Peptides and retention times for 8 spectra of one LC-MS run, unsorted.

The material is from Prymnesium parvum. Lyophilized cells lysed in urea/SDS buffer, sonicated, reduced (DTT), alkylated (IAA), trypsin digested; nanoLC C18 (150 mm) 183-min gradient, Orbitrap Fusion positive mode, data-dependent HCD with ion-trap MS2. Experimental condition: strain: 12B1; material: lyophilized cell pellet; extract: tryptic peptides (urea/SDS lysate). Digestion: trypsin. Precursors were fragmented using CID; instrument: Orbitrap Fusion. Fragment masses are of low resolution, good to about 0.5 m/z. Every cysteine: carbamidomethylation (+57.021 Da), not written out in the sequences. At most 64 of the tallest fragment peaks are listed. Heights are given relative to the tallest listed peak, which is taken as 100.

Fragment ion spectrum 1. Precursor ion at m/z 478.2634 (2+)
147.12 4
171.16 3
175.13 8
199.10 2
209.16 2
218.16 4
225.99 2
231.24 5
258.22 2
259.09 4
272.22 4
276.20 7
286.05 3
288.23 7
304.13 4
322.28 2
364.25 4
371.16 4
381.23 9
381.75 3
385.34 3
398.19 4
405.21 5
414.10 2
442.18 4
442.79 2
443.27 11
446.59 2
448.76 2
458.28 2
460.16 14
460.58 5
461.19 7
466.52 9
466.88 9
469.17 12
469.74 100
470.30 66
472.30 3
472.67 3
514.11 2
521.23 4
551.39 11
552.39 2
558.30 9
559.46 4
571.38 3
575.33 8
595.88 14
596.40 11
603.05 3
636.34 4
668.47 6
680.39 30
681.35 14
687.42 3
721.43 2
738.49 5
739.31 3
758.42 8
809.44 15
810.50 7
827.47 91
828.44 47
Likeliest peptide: KFEAVYAK - 99%
Peaks accounted for: 147.12 y1, 218.16 y2, 258.22 b2-H2O, 259.09 b2-NH3, 276.20 b2, 364.25 y3-NH3, 381.23 y3, 405.21 b3, 458.28 b4-H2O, 469.74 precursor-H2O^2, 551.39 y5, 552.39 y5 M+1, 558.30 b5-NH3, 559.46 b5-NH3 M+1, 575.33 b5, 680.39 y6, 681.35 y6 M+1, 721.43 b6-NH3, 738.49 b6, 809.44 b7, 827.47 y7, 828.44 y7 M+1
RT: 26.1 min

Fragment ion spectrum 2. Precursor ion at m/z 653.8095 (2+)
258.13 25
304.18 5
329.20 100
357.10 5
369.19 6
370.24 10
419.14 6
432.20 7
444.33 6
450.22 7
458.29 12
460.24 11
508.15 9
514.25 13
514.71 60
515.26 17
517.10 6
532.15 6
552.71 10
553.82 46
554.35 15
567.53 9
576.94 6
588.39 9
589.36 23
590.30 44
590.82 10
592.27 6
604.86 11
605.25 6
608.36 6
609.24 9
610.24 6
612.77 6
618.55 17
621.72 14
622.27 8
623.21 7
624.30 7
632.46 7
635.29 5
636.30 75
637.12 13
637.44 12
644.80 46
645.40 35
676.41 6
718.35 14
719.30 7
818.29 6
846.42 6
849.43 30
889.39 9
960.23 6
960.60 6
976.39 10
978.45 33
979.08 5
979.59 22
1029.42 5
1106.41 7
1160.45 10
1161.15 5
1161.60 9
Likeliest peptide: AEKEMEEELAK - 99%
Peaks accounted for: 329.20 b3, 458.29 b4, 460.24 y4, 553.82 y9^2, 589.36 y5, 618.55 y10^2, 644.80 precursor-H2O^2, 718.35 y6 or b6, 849.43 y7, 960.60 y8-H2O, 976.39 b8, 978.45 y8, 1160.45 b10
RT: 32.8 min

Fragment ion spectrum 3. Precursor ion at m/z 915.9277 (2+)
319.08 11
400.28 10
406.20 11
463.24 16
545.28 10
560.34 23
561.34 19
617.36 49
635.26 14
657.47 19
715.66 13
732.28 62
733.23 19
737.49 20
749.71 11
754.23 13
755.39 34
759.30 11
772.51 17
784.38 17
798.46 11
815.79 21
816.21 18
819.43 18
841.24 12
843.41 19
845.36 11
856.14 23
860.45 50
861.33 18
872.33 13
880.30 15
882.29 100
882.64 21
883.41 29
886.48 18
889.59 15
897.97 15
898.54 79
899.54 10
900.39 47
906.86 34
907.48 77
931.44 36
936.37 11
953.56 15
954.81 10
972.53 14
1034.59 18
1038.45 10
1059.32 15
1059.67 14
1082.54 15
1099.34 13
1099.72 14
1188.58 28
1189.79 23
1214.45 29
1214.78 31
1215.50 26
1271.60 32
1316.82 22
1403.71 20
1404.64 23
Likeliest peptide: SLNLSQEQAQDGPGSGSR - 99%
Peaks accounted for: 319.08 y3, 400.28 a4, 406.20 y4, 463.24 y5, 560.34 y6, 617.36 y7, 732.28 y8, 733.23 y8 M+1, 755.39 b7-NH3, 772.51 b7, 816.21 y16^2, 843.41 y9-NH3, 860.45 y9, 861.33 y9 M+1, 900.39 b8, 906.86 precursor-H2O^2, 931.44 y10, 953.56 b9-H2O, 1059.67 y11, 1082.54 b10-NH3, 1099.72 b10, 1188.58 y12, 1214.78 b11, 1271.60 b12, 1403.71 y14
RT: 47.2 min

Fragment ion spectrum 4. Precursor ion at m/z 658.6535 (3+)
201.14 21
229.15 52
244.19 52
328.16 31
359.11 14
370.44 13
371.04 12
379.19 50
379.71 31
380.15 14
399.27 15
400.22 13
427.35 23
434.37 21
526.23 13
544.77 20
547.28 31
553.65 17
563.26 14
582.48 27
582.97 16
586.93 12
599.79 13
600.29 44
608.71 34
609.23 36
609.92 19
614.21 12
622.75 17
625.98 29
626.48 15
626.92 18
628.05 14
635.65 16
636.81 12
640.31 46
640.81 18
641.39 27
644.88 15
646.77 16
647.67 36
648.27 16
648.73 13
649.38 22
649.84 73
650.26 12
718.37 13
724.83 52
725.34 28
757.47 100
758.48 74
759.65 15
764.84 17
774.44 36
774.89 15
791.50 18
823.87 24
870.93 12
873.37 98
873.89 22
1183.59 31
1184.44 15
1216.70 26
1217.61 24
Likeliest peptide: VEVVVHQPAEEAHDEASK - 99%
Peaks accounted for: 201.14 a2, 229.15 b2, 328.16 b3, 379.19 y7^2, 399.27 a4, 427.35 b4, 434.37 y4, 526.23 b5, 544.77 b10^2, 582.97 y16^3, 600.29 b11-H2O^2, 609.23 b11^2, 625.98 y17^3, 644.88 b12^2, 724.83 y13^2, 757.47 y7, 774.44 y14^2, 791.50 b7, 823.87 y15^2, 870.93 b16^2, 873.37 y16^2, 1183.59 y11, 1184.44 y11 M+1
RT: 35.9 min

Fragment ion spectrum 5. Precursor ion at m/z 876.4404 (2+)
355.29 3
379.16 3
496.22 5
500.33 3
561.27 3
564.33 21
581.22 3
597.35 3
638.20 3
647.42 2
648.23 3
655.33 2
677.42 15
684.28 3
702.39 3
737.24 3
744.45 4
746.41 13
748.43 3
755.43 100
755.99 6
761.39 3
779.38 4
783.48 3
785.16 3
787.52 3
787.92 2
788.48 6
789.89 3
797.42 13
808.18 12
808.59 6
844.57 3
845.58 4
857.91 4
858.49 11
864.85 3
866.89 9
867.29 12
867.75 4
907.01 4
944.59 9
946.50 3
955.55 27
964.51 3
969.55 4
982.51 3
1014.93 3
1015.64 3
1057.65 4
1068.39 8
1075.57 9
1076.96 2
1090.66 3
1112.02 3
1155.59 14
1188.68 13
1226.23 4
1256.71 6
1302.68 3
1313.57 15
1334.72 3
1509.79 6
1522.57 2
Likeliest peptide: LEPVGTSLFMLNAM(+15.99)GR - 99%
Peaks accounted for: 379.16 y3, 496.22 b5, 564.33 y5, 597.35 b6, 677.42 y6, 684.28 b7, 746.41 y14-H2O^2, 755.43 y14^2, 779.38 b8-H2O, 797.42 b8, 808.18 y7, 867.29 precursor-H2O^2, 944.59 b9, 955.55 y8, 1057.65 b10-H2O, 1068.39 y9, 1075.57 b10, 1155.59 y10, 1188.68 b11, 1256.71 y11, 1302.68 b12, 1313.57 y12, 1509.79 y14
RT: 103.0 min

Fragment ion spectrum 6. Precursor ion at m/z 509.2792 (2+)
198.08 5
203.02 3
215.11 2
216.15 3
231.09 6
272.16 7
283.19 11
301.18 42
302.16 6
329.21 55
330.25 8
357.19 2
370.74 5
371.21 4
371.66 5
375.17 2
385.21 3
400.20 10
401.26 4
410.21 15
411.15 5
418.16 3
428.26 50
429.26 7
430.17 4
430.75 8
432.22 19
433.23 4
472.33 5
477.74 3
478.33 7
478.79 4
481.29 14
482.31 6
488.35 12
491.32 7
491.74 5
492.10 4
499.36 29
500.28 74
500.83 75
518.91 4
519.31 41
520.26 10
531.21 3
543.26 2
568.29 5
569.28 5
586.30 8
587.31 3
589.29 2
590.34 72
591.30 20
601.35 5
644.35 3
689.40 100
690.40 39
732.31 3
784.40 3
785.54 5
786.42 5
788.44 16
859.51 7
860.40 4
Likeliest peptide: GTGIVASPTSK - 99%
Peaks accounted for: 198.08 b3-H2O, 301.18 a4, 329.21 b4, 400.20 a5, 410.21 b5-H2O, 411.15 b5-H2O M+1, 428.26 b5, 429.26 b5 M+1, 432.22 y4, 433.23 y4 M+1, 481.29 b6-H2O, 482.31 b6-H2O M+1, 499.36 b6, 500.28 precursor-H2O^2, 519.31 y5, 520.26 y5 M+1, 568.29 b7-H2O, 586.30 b7, 587.31 b7 M+1, 590.34 y6, 591.30 y6 M+1, 689.40 y7, 690.40 y7 M+1, 784.40 b9, 785.54 y8-NH3, 859.51 y9, 860.40 y9 M+1
RT: 26.6 min

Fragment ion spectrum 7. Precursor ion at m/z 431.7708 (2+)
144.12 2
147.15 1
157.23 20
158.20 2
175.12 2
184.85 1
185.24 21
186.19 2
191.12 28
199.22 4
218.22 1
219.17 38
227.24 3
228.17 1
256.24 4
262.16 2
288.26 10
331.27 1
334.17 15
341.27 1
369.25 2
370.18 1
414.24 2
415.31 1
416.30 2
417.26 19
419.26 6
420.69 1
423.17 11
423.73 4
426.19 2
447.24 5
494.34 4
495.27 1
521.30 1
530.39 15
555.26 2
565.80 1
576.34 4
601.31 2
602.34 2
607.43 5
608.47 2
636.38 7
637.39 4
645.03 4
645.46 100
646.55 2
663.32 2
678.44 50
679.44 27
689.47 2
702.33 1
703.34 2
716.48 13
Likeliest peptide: AIALYLAK - 99%
Peaks accounted for: 157.23 a2, 185.24 b2, 256.24 b3, 369.25 b4, 494.34 y4, 495.27 y4 M+1, 607.43 y5, 608.47 y5 M+1, 645.46 b6, 646.55 b6 M+1, 678.44 y6, 679.44 y6 M+1, 716.48 b7
RT: 68.4 min

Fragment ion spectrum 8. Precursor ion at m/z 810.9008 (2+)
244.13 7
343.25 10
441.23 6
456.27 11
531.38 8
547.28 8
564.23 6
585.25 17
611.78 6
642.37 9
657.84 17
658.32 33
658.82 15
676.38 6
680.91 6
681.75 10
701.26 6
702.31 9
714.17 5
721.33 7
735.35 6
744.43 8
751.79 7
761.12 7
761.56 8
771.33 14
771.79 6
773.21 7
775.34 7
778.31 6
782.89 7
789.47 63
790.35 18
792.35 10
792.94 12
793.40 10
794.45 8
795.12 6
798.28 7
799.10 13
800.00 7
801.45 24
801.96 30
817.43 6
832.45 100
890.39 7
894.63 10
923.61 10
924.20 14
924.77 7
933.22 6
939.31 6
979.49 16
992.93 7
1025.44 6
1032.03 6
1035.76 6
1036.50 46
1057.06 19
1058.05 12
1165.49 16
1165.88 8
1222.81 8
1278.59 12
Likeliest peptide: GWVLEGFPSTATEAR - 99%
Peaks accounted for: 244.13 b2, 343.25 b3, 456.27 b4, 547.28 y5, 585.25 b5, 642.37 b6, 735.35 y7, 771.33 b7-H2O, 789.47 b7, 790.35 b7 M+1, 801.96 precursor-H2O^2, 832.45 y8, 979.49 y9, 1036.50 y10, 1165.49 y11, 1278.59 y12
RT: 98.2 min